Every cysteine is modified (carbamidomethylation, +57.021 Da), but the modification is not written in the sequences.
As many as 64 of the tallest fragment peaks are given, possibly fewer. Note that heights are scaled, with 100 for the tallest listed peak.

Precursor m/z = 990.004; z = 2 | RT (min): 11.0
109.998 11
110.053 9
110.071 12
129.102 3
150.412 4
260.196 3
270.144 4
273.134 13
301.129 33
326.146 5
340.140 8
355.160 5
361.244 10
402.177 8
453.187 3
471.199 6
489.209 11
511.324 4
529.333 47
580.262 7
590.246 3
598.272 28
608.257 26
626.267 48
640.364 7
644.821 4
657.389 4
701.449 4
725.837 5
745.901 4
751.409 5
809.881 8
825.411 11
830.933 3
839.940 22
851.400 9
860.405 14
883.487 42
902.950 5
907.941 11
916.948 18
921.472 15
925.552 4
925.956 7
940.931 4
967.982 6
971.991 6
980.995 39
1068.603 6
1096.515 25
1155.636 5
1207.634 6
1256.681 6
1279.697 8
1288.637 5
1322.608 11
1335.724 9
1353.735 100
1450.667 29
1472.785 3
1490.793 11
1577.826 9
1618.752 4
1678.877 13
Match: HYTSHPTSGKPEQPATLK
How sure: 99%
Modified residues: none
Calculated monoisotopic mass: 1977.9908 Da
Matched intensity: 86%
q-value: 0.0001
Measured neutral mass: 1977.993 Da
Marked peaks: {"110.07": "imm. H", "129.10": "y1-H2O", "260.20": "y2", "270.14": "internal PAT", "273.13": "a2", "301.13": "b2", "326.15": "internal TSH", "355.16": "internal PEQ", "361.24": "y3", "402.18": "b3", "471.20": "b4-H2O", "489.21": "b4", "511.32": "y5-H2O", "529.33": "y5", "598.27": "a5", "608.26": "b5-H2O", "626.27": "b5", "640.36": "y6-NH3", "657.39": "y6", "725.84": "b13++", "745.90": "y14++", "809.88": "b15++", "830.93": "y16-H2O++", "839.94": "y16++", "851.40": "b16-H2O++", "860.41": "b16++", "883.49": "y8", "907.94": "b17-H2O++", "916.95": "b17++", "921.47": "y17++", "981.00": "precursor-H2O++", "1068.60": "y10", "1096.52": "b10", "1155.64": "y11", "1256.68": "y12", "1322.61": "b12", "1335.72": "y13-H2O", "1353.74": "y13", "1450.67": "b13", "1472.79": "y14-H2O", "1490.79": "y14", "1577.83": "y15", "1618.75": "b15", "1678.88": "y16"}

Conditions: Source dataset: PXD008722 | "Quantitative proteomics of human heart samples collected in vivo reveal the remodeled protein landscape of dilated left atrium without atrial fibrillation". Origin (species): Homo sapiens. Recorded for this sample: material: right atrium biopsy; clinical group: mitral valve regurgitation; fraction: 2. Enzyme used for proteolysis: trypsin. The instrument was Q Exactive, and the fragmentation method was HCD.